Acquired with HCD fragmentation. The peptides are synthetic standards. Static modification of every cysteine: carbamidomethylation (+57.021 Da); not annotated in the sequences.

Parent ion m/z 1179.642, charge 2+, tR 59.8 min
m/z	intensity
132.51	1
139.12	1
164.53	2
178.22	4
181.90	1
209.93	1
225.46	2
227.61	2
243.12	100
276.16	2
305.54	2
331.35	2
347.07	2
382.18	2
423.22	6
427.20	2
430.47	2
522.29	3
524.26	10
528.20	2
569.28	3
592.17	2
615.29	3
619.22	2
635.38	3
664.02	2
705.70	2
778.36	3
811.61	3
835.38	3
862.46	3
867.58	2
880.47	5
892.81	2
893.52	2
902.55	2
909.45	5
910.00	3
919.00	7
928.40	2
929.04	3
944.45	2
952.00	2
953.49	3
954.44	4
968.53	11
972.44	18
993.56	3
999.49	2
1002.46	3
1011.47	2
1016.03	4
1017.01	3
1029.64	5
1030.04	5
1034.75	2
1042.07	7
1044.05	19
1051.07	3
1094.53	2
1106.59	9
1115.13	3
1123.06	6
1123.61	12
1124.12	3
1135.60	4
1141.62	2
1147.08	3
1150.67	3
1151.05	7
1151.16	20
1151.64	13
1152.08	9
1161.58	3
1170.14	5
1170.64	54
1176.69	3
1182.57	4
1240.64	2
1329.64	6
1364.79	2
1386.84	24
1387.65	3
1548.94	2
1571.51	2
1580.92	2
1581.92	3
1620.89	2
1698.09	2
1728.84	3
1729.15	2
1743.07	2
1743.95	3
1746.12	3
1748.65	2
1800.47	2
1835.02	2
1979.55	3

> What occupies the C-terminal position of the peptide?
That is lysine (K).

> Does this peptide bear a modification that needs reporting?
No modification to report.

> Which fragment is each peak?
276.16 is y2 | 423.22 is y3 | 522.29 is y4 | 635.38 is y5 | 1029.64 is y9 | 1176.69 is y10 | 1386.84 is y12 | 1580.92 is y14 | 929.04 is y16++ | 993.56 is y17++ | 1051.07 is y18++ | 1115.13 is y19++ | 615.29 is b5 | 778.36 is b6 | 835.38 is b7 | 972.44 is b8 | 1182.57 is b10 | 1329.64 is b11 | 862.46 is b15++ | 919.00 is b16++ | 968.53 is b17++ | 1042.07 is b18++ | 1106.59 is b19++ | 954.44 is b8-H2O | 910.00 is b16-H2O++ | 944.45 is a8 | 1170.64 is parent-H2O++ | 1581.92 is y14 iso1

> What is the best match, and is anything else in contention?
EKDEIYGHPLFPLLALVFEK (99%)

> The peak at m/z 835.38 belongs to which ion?
m/z 835.38 is labelled b7, which refers to the first 7 residues (EKDEIYG), charge 1+.

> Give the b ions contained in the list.
b5, b6, b7, b8, b10, b11, b15, b16, b17, b18 and b19.

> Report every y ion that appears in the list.
y2, y3, y4, y5, y9, y10, y12, y14, y16, y17, y18 and y19.